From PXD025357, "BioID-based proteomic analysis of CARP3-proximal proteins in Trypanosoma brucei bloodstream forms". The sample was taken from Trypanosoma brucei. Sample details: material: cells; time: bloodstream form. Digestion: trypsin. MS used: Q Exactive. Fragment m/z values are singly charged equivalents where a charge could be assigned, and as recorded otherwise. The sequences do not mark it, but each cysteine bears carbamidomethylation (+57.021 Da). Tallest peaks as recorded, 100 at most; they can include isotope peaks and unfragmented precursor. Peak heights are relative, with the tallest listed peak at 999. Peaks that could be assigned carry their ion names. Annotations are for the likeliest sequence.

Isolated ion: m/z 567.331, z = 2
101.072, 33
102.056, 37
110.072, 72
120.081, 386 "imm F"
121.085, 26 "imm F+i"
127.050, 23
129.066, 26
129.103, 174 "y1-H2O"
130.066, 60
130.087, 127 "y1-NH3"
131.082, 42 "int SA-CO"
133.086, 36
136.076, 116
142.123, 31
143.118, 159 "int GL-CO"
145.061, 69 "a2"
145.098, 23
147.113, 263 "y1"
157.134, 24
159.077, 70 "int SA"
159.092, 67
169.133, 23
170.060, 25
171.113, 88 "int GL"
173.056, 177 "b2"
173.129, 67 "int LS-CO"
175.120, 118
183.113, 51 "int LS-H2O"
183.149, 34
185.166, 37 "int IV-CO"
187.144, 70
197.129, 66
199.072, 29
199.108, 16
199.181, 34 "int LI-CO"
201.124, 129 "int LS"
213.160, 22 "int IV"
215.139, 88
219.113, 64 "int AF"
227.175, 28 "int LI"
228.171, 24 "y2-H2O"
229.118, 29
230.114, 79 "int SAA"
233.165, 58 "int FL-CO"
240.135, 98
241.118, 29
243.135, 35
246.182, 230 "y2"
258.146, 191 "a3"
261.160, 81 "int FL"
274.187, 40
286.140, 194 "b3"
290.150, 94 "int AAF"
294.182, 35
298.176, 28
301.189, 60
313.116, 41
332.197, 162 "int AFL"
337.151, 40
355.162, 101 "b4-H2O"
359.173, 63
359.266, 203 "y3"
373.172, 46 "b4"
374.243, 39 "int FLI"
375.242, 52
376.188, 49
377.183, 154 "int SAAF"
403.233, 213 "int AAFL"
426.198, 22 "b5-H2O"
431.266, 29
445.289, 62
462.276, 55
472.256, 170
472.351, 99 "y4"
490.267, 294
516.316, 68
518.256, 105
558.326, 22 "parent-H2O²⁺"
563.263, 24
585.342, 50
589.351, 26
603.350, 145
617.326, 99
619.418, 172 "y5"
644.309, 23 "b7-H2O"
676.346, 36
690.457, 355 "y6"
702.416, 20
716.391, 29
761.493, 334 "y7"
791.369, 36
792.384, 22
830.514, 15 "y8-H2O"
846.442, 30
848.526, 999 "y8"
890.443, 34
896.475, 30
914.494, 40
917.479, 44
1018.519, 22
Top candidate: DGLSAAFLIVK (0.99)
Modified residues: none | Monoisotopic mass: 1132.6492 Da | Backbone bonds with an ion: 9 of 10 | Neutral mass: 1132.647 Da